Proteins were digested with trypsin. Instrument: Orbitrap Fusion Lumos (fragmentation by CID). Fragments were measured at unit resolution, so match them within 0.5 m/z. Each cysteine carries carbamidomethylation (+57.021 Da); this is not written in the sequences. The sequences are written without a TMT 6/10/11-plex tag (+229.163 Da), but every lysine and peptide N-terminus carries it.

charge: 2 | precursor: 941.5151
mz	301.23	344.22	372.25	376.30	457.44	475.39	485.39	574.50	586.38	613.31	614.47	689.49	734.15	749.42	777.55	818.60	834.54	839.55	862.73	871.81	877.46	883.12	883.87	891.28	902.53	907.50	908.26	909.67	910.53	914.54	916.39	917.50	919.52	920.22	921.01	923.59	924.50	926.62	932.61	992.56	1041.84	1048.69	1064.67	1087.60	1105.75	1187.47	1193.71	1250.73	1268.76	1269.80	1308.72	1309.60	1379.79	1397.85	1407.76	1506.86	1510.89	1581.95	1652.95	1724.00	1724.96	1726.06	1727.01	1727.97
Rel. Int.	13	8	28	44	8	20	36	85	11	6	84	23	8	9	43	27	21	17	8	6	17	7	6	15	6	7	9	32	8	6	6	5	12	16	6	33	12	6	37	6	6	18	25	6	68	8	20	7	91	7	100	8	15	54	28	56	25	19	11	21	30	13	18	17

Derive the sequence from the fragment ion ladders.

The 2+ precursor at m/z 941.5151 corresponds to a neutral mass of 1881.016 Da.

y ladder, read from the C-terminal end, beginning with water plus a proton (19.018):
y1 376.30: +357.28 = K(+229.16)
y2 475.39: +99.09 = V
y3 574.50: +99.11 = V
y4 689.49: +114.99 = D
y5 818.60: +129.11 = E
y7 1048.69: +230.09 = a gap that could be D + D, or E + T, or M + V
y8 1105.75: +57.06 = G
y9 1268.76: +163.01 = Y
y10 1397.85: +129.09 = E
y11 1510.89: +113.04 = L/I
y12 1581.95: +71.06 = A
Last y ion to whole peptide (MH+): 300.07 = A with the terminal +229.16

Reading from the N-terminal end, the b series starts at a proton (1.007):
b1 301.23: +300.22 = A with the terminal +229.16
b2 372.25: +71.02 = A
b3 485.39: +113.14 = L/I
b4 614.47: +129.08 = E
b5 777.55: +163.08 = Y
b6 834.54: +56.99 = G
b8 1064.67: +230.13 = a gap that could be D + D, or E + T, or M + V
b9 1193.71: +129.04 = E
b10 1308.72: +115.01 = D
b11 1407.76: +99.04 = V
b12 1506.86: +99.10 = V
Step from the final b ion to the whole peptide (MH+ - H2O): 357.15 = K(+229.16)

Together the steps give AALEYG[230.13 Da]EDVVK, with each open stretch written as its mass. Any L could be I.

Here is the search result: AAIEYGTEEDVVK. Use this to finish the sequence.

TE accounts for the 230.13 gap (calc. 230.090).
The whole peptide comes to 1881.014 Da, against 1881.016 measured.

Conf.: confident, 99%
Peak assignments:
301.23,b1
344.22,a2
372.25,b2
376.30,y1
475.39,y2
485.39,b3
574.50,y3
586.38,a4
614.47,b4
689.49,y4
777.55,b5
818.60,y5
834.54,b6
932.61,precursor-H2O++
1048.69,y7
1064.67,b8
1087.60,y8-H2O
1105.75,y8
1193.71,b9
1250.73,y9-H2O
1268.76,y9
1269.80,y9 13C
1308.72,b10
1309.60,b10 13C
1379.79,y10-H2O or a11
1397.85,y10
1407.76,b11
1506.86,b12
1510.89,y11
1581.95,y12